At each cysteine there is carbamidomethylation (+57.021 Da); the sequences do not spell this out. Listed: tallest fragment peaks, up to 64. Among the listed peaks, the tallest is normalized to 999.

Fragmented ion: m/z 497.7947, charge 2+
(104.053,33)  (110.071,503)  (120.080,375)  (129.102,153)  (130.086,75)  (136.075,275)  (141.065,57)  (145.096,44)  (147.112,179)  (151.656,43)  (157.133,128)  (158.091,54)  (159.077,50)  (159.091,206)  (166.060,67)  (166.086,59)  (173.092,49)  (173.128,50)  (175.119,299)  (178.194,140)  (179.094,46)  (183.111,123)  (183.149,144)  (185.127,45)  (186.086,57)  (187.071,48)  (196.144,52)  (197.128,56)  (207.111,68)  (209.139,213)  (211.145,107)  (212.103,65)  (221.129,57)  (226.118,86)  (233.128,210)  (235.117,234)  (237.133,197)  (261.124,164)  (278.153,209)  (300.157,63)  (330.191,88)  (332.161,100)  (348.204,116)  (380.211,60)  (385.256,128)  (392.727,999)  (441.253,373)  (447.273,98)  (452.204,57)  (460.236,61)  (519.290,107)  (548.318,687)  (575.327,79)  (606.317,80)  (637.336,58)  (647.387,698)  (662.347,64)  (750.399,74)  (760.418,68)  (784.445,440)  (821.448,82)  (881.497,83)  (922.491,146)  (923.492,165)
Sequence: LPHVYPIR
Certainty: almost certain
Theoretical neutral mass: 993.5760 Da
Cleavages seen: 6 of 7
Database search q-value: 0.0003
Protein match: Long-chain fatty acid transport protein 1 (SLC27A1, Q6PCB7)
Residues: 413-420
Precursor neutral mass: 993.575 Da
What each peak is: 175.119 is y1 | 385.256 is y3 | 548.318 is y4 | 647.387 is y5 | 784.445 is y6 | 392.727 is y6^2 | 881.497 is y7 | 441.253 is y7^2 | 211.145 is b2 | 348.204 is b3 | 447.273 is b4 | 158.091 is y1-17 | 330.191 is b3-18 | 183.149 is a2 | 209.139 is int HV-28 | 233.128 is int YP-28 | 235.117 is int PH | 237.133 is int HV | 261.124 is int YP | 110.071 is immonium H | 136.075 is immonium Y

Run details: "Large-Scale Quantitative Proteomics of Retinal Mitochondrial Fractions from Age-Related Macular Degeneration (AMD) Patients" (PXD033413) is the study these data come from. Sample source (organism): Homo sapiens. Sample conditions: material: retinal pigment epithelium, organelle-enriched fraction; clinical group: early AMD (Minnesota Grading System stage 2). Proteins were proteolysed with trypsin. Acquisition instrument: Orbitrap Fusion Lumos.